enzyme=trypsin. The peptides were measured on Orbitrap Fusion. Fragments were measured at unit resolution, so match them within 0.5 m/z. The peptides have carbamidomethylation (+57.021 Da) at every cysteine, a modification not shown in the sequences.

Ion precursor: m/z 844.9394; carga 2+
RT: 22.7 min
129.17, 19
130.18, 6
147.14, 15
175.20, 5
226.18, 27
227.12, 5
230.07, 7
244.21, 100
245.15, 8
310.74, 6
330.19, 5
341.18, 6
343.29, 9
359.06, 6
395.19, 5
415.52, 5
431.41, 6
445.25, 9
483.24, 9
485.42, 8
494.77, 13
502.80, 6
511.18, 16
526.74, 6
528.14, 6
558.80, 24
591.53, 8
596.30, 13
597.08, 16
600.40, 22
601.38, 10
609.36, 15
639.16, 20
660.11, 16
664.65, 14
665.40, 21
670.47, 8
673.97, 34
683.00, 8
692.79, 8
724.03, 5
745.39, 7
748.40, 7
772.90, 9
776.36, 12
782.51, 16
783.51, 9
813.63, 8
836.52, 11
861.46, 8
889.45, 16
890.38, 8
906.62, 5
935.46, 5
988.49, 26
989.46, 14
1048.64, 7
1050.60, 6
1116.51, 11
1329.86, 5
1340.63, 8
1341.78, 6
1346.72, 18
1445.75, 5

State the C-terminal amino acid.
Lysine (K)

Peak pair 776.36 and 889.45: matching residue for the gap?
gap=113.09; residue=leucine or isoleucine (L/I); residue mass=113.08

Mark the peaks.
147.14,y1+
244.21,y2+
343.29,y3+
1050.60,y9+
772.90,y13++
511.18,b5+
639.16,b6+
776.36,b7+
889.45,b8+
445.25,b8++
988.49,b9+
494.77,b9++
1116.51,b10+
558.80,b10++
609.36,b11++
1346.72,b12+
673.97,b12++
1445.75,b13+
129.17,y1-H2O+
226.18,y2-H2O+
782.51,y7-H2O+
483.24,a5+
748.40,a7+
861.46,a8+
783.51,y7-H2O+ M+1
890.38,b8+ M+1
989.46,b9+ M+1

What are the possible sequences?
GSTQHQHLVQTEVPK
Est. probability: 0.99

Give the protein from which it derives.
isocitrate lyase (aceA, A0QYL9), residues 594 to 608.

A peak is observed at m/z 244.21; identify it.
m/z 244.21 is labelled y2+, which refers to the last 2 residues (PK), charge 1+.

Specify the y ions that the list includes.
y1, y2, y3, y9 and y13.

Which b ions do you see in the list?
b5, b6, b7, b8, b9, b10, b11, b12 and b13.